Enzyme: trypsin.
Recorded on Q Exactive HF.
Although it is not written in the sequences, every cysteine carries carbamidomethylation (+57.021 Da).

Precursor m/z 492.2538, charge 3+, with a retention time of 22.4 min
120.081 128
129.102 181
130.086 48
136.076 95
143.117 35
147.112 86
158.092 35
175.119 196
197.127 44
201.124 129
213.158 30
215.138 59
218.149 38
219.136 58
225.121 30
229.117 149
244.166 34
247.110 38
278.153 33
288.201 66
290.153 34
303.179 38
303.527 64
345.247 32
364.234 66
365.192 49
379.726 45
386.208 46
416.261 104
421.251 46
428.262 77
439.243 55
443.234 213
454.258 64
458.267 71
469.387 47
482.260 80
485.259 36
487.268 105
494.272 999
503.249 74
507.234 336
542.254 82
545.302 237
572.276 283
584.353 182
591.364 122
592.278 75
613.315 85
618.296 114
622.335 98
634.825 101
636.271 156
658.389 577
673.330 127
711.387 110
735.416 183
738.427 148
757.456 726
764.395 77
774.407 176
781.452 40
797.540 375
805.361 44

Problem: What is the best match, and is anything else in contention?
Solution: ILHGLGFTEGM(+15.99)QR
Estimated probability: 99%
Alternatives: none found

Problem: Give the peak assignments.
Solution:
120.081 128 immonium F
129.102 181 unassigned
130.086 48 unassigned
136.076 95 unassigned
143.117 35 unassigned
147.112 86 unassigned
158.092 35 y1-NH3+
175.119 196 y1+
197.127 44 unassigned
201.124 129 unassigned
213.158 30 unassigned
215.138 59 unassigned
218.149 38 unassigned
219.136 58 unassigned
225.121 30 unassigned
229.117 149 unassigned
244.166 34 unassigned
247.110 38 unassigned
278.153 33 unassigned
288.201 66 unassigned
290.153 34 unassigned
303.179 38 y2+
303.527 64 unassigned
345.247 32 unassigned
364.234 66 b3+
365.192 49 unassigned
379.726 45 unassigned
386.208 46 unassigned
416.261 104 unassigned
421.251 46 b4+
428.262 77 unassigned
439.243 55 unassigned
443.234 213 y4-CH4SO+
454.258 64 unassigned
458.267 71 unassigned
469.387 47 unassigned
482.260 80 unassigned
485.259 36 unassigned
487.268 105 unassigned
494.272 999 unassigned
503.249 74 unassigned
507.234 336 y4+
542.254 82 unassigned
545.302 237 unassigned
572.276 283 y5-CH4SO+
584.353 182 unassigned
591.364 122 b6+
592.278 75 unassigned
613.315 85 unassigned
618.296 114 unassigned
622.335 98 unassigned
634.825 101 unassigned
636.271 156 y5+
658.389 577 unassigned
673.330 127 y6-CH4SO+
711.387 110 unassigned
735.416 183 unassigned
738.427 148 b7+
757.456 726 unassigned
764.395 77 unassigned
774.407 176 unassigned
781.452 40 unassigned
797.540 375 unassigned
805.361 44 unassigned